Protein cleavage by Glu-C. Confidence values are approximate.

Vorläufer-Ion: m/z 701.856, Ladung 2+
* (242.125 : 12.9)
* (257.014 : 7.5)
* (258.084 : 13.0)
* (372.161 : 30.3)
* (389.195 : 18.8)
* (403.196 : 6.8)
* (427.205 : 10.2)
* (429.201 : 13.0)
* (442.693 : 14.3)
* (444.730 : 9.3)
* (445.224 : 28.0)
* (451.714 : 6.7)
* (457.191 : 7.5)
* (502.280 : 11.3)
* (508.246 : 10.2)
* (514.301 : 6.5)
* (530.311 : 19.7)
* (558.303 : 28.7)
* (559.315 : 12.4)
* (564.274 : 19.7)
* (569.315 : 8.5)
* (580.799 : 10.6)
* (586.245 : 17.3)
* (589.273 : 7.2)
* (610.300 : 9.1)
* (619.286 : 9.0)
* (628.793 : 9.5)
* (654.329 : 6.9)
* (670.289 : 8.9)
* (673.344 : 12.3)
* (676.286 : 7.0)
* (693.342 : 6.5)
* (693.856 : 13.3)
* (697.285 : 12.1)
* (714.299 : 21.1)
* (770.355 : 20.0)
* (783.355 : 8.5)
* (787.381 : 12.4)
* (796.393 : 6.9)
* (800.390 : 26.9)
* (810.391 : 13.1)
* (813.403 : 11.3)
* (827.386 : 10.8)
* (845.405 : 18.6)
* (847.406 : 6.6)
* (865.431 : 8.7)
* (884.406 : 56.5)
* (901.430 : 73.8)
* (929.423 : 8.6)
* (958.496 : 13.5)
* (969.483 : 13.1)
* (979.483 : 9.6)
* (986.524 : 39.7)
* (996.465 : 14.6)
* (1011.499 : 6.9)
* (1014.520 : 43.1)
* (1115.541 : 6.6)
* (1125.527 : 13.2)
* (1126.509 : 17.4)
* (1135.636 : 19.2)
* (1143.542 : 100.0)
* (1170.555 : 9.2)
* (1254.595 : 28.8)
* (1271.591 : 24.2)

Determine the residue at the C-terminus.
L/I = leucine or isoleucine.

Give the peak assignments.
1143.542 b10, 901.430 b8, 884.406 b8-NH3, 1014.520 b9, 1254.595 b11-NH3, 558.303 b5, 445.224 b4, 1271.591 b11, 770.355 b7-NH3, 845.405 y7, 1126.509 b10-NH3, 958.496 y8, 1125.527 b10-H2O, 787.381 b7, 673.344 b6, 502.280 y4, 827.386 y7-H2O, 1170.555 y10-H2O, 693.342 p-NH3++

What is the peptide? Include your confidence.
LTTEIDNNIEQI
Confidence: 0.99

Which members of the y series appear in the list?
y4, y7 and y8.

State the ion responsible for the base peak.
Assignment for m/z 1143.542: b10, i.e. the first 10 residues (LTTEIDNNIE), charge 1+.

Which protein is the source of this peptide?
Keratin, type I cytoskeletal 10 (KRT10, P13645, Homo sapiens), residues 347 to 358.

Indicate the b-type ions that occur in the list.
b4, b5, b6, b7, b8, b9, b10 and b11.